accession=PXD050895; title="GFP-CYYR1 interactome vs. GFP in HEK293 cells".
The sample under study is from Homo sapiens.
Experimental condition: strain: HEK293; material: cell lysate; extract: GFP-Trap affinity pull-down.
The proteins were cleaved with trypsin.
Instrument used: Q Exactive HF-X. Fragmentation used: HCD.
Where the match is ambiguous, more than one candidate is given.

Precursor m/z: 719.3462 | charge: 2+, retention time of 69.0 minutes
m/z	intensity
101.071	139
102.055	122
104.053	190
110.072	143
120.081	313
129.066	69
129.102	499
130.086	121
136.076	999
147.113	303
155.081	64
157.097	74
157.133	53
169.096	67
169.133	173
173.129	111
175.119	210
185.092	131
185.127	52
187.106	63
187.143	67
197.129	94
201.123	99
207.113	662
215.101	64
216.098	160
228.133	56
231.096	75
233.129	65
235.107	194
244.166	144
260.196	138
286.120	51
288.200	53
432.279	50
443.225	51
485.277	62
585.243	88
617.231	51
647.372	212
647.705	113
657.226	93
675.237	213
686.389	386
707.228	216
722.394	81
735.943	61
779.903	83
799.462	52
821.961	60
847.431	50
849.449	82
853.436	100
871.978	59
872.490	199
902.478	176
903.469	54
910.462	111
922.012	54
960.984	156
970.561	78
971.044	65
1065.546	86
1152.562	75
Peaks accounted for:
ion	m/z
imm. M	104.053
imm. F	120.081
y1-H2O	129.102
y1-NH3	130.086
imm. Y	136.076
y1	147.113
y2	244.166
b3	286.120
y8-NH3²⁺	443.225
y6	686.389
y7	799.462
y8	902.478
y9	1065.546
y10	1152.562
Leading candidate: MGPSYCLPPTFPK
Est. probability: 99%
Mods: none; Calculated monoisotopic mass: 1436.6832 Da; Precursor mass error: -3.7 ppm; Share of listed intensity explained: 38%; Bonds covered: 7 of 12; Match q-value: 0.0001; From protein: Phosphoribosylformylglycinamidine synthase (PFAS, O15067); Position in protein: 1039-1051; Species: Homo sapiens; Stretches of unproven order: M1-P3, P8-F11